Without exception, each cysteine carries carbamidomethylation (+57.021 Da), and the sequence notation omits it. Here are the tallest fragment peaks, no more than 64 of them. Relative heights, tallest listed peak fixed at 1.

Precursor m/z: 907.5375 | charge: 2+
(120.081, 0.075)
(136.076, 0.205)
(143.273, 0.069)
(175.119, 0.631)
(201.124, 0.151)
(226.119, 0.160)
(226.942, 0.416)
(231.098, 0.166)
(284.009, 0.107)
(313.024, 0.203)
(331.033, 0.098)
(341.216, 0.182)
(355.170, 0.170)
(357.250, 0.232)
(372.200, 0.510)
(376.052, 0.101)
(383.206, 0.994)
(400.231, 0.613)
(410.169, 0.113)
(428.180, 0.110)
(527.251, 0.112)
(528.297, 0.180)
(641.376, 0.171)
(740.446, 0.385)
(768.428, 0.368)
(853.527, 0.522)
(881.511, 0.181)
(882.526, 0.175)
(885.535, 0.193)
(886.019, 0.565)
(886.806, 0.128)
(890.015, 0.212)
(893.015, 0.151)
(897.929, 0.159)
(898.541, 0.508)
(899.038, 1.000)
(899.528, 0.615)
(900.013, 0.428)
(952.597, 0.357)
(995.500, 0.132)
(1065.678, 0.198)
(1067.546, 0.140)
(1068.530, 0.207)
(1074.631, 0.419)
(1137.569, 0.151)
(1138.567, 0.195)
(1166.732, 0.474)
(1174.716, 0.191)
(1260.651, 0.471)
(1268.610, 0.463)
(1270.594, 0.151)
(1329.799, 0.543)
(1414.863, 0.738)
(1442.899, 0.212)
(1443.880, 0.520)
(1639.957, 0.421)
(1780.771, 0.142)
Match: GASRLYTLVLVLQPQR
Assignment confidence: very high, 99%
Modifications: none | Theoretical neutral mass: 1813.0574 Da | Cleavages seen: 11 of 15 | From protein: Oxidized purine nucleoside triphosphate hydrolase (NUDT1, P36639) | Residues: 2-17 | Order not shown by the fragments: G1-R4, P14-Q15
Peak identities:
ion	m/z
y1	175.119
y3	400.231
y4	528.297
y5	641.376
y6	740.446
y7	853.527
y8	952.597
y9	1065.678
y10	1166.732
y11	1329.799
b4	372.200
b10	1074.631
b13	1414.863
b15	1639.957
y3-NH3	383.206
b4-NH3	355.170
precursor-H2O 2+	898.541
precursor-NH3 2+	899.038
int. QP	226.119
imm(Y)	136.076

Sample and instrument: Species: Homo sapiens. The proteins underwent trypsin digestion. Fragmentation mode: HCD.